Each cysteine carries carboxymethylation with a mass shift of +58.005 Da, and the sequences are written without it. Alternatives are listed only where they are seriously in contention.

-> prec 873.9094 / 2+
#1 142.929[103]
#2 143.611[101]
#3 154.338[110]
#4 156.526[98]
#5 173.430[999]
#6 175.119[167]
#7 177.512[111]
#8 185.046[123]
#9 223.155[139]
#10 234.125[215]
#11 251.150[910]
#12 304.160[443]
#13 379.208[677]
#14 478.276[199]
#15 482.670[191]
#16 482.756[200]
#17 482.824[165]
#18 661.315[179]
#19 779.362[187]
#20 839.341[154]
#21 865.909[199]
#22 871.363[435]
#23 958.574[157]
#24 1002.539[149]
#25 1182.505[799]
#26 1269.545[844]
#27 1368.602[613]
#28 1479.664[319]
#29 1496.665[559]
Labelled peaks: y1 at 175.119, a2 at 223.155, b2 at 251.150, b3 at 379.208, b4 at 478.276, y7 at 871.363, y10 at 1182.505, y11 at 1269.545, y12 at 1368.602, y13 at 1496.665
Candidate: LHQVSPVDSGEYVCR
Estimated probability: 0.90
Elemental formula: C74H115N21O26S
Theoretical neutral mass: 1745.8043 Da
Bond coverage: 6 of 14
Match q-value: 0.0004
Neutral mass: 1745.804 Da

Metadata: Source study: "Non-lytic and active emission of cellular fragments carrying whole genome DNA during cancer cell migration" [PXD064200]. organism=Mus musculus. The study characterises large non-lytic cellular fragments, termed motile vesicles (MoVes), released by migrating cancer cells, and asks whether they carry genomic DNA and distinct proteins. Vesicle proteins isolated from the conditioned medium of mouse 4T1 breast cancer cells were profiled by LC-MS/MS. Only one run is deposited here, so no comparisons are supported. For digestion, trypsin was used. Instrument used: Orbitrap Fusion.